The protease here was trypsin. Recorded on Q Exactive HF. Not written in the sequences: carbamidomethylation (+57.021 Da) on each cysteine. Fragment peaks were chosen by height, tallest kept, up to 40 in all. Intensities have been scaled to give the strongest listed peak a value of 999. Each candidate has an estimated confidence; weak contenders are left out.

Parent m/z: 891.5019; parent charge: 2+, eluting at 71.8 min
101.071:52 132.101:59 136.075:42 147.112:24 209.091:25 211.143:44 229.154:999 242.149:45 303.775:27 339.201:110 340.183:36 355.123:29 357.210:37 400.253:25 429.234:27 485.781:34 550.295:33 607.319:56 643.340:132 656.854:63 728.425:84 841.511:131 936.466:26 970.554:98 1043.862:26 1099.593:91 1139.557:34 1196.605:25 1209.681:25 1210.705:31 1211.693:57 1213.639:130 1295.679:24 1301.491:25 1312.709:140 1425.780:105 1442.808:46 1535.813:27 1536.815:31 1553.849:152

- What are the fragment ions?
  101.071 -> imm Q; 132.101 -> y1; 211.143 -> y2-H2O; 229.154 -> y2; 242.149 -> internal-LQ; 339.201 -> y3-H2O; 340.183 -> y3-NH3; 357.210 -> y3; 400.253 -> b4; 485.781 -> b9++; 550.295 -> b10++; 607.319 -> b11++; 656.854 -> b12++; 728.425 -> b7; 841.511 -> b8; 970.554 -> b9; 1099.593 -> b10; 1196.605 -> b11-NH3; 1213.639 -> b11; 1295.679 -> b12-NH3; 1312.709 -> b12; 1425.780 -> b13; 1535.813 -> b14-H2O; 1536.815 -> b14-NH3; 1553.849 -> b14

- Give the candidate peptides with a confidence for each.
  KGTITNILEENVLQPL
Certainty: 99%

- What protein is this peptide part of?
  T-complex protein 1 subunit delta (LOC116287567, A0A6P8HBP9, Actinia tenebrosa), residues 495 to 510.

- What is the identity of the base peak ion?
  The ion at m/z 229.154 is y2, corresponding to the last 2 residues (PL), charge 1+.

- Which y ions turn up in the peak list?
  y1, y2 and y3.

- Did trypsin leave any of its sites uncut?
  Missed cleavages: 1; C-terminal to K1.